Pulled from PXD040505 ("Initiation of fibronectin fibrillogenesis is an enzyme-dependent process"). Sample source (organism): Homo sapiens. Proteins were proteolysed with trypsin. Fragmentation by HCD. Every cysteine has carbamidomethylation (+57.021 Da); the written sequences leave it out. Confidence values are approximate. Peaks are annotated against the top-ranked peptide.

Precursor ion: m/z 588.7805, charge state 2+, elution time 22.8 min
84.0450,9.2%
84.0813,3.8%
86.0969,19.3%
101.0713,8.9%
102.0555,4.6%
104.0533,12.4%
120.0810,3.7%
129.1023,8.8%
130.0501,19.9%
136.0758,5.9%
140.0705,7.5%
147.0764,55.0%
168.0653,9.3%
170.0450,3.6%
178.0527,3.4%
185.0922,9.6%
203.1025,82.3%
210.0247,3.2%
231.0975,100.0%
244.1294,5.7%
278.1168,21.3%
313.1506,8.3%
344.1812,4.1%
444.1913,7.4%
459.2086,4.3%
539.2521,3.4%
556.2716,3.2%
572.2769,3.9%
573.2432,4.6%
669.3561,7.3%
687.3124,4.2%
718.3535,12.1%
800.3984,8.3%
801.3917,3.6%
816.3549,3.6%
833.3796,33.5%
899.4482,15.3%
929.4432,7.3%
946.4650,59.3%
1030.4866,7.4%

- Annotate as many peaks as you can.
  147.08 y1 +Q | 278.12 y2 +M | 718.35 y6 | 833.38 y7 +D | 946.47 y8 +I | 231.10 b2 +TE | 344.18 b3 +I | 459.21 b4 +D | 899.45 b8 | 1030.49 b9 +M | 130.05 y1-NH3 | 816.35 y7-NH3 | 929.44 y8-NH3 | 203.10 a2 | 185.09 int(PS) | 244.13 int(DK) | 313.15 int(PSQ) | 444.19 int(PSQM) | 84.05 imm(E-H2O) | 84.08 imm(K-NH3) | 86.10 imm(L/I) | 101.07 imm(Q) | 102.06 imm(E) | 104.05 imm(M)

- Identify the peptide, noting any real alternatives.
  TEIDKPSQMQ (prob. 99%)

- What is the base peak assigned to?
  For m/z 231.0975, the assignment is b2: the first 2 residues (TE), charge 1+.